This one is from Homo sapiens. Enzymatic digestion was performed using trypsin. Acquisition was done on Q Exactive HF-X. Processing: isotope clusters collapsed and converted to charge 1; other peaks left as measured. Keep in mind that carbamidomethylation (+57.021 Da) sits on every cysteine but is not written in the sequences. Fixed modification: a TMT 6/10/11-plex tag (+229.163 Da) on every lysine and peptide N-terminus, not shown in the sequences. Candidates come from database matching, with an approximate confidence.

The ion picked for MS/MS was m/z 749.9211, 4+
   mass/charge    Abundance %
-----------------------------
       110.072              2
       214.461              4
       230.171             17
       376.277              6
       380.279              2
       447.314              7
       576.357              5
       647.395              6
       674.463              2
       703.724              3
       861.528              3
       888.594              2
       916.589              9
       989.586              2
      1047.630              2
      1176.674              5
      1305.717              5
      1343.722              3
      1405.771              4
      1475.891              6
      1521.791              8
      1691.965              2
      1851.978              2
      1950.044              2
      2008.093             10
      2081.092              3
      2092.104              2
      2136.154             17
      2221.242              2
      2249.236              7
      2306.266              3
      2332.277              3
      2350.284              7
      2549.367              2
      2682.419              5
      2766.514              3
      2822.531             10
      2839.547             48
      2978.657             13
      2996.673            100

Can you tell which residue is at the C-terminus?
That is lysine (K).

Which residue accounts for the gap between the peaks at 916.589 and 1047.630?
With a residue mass of 131.040, methionine (M) matches the gap of 131.041.

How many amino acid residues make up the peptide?
The peptide has 18 residues.

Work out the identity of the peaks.
230.171 = tag ion, 376.277 = y(1), 447.314 = y(2), 576.357 = y(3), 647.395 = y(4), 674.463 = b(2), 861.528 = y(6), 888.594 = a(4), 916.589 = b(4), 989.586 = y(7), 1047.630 = b(5), 1176.674 = b(6), 1305.717 = b(7), 1475.891 = y(9), 1521.791 = b(9), 1691.965 = y(11), 1950.044 = y(13), 2008.093 = b(11), 2081.092 = y(14), 2136.154 = b(12), 2221.242 = a(13), 2249.236 = b(13), 2332.277 = b(14)-18, 2350.284 = b(14), 2996.673 = p

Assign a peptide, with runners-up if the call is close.
SKIEMEETDKEQLTAEAK
Posterior probability: 99%
Also possible: none in contention

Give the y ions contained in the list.
y1, y2, y3, y4, y6, y7, y9, y11, y13 and y14.

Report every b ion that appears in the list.
b2, b4, b5, b6, b7, b9, b11, b12, b13 and b14.

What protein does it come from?
TNFAIP3-interacting protein 1 (TNIP1, Q15025), residues 372 to 389.

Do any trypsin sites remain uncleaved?
2, on the C-terminal side of K2 and K10.